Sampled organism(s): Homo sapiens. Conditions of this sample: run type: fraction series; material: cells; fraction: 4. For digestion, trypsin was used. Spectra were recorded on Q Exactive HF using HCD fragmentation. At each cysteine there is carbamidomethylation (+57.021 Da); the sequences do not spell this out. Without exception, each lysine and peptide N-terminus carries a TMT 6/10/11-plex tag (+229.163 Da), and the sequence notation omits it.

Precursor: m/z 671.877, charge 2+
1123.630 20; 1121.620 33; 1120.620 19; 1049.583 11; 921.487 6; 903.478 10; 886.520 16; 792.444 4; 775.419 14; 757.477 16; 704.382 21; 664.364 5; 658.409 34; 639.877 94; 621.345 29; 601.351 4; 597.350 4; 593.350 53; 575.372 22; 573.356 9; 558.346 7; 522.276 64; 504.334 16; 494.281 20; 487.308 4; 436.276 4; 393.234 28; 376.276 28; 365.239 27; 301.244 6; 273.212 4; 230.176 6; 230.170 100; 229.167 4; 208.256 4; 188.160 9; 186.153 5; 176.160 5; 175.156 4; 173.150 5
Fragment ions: 376.276 -> y1 +K, 504.334 -> y2 +Q, 575.372 -> y3 +A, 393.234 -> b1 +Y, 522.276 -> b2 +E, 621.345 -> b3 +V, 487.308 -> y2-NH3, 558.346 -> y3-NH3, 658.409 -> y4-CH4SO, 757.477 -> y5-CH4SO, 886.520 -> y6-CH4SO, 704.382 -> b4-CH4SO, 775.419 -> b5-CH4SO, 903.478 -> b6-CH4SO, 365.239 -> a1, 494.281 -> a2, 593.350 -> a3, 639.877 -> p-CH4SO++, 230.170 -> tag ion
Plausible peptides:
#1 YEVM(ox)AQK (99%)
Theoretical neutral mass: 1341.7368 Da
Backbone bonds with an ion: 6 of 6
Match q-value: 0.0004
Precursor neutral mass: 1341.739 Da